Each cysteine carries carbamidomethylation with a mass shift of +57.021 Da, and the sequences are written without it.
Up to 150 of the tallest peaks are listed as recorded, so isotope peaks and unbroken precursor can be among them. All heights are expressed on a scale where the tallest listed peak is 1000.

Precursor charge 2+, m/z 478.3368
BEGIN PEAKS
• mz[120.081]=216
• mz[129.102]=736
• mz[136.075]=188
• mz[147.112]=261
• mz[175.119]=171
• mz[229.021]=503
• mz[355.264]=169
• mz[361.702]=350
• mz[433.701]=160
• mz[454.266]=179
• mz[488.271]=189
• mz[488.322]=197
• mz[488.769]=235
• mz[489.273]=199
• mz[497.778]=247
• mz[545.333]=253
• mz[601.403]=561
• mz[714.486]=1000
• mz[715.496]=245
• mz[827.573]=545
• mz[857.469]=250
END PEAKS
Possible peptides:
- KLLIIISR [99%]
Modifications: none
Elemental formula: C45H86N12O10
Calculated monoisotopic mass: 954.6590 Da
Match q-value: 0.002
Residues whose order the peaks leave open: I5-S7
Interpreted peaks:
* 175.119 = y1
* 488.322 = y4
* 601.403 = y5
* 714.486 = y6
* 715.496 = y6 13C
* 827.573 = y7

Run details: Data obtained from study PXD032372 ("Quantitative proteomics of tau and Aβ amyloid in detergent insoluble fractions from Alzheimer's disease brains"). The specimen is from Homo sapiens. Experimental condition: material: frontal cortex; clinical group: Alzheimer's disease. The digest was prepared with trypsin. Acquired on Orbitrap Eclipse with HCD.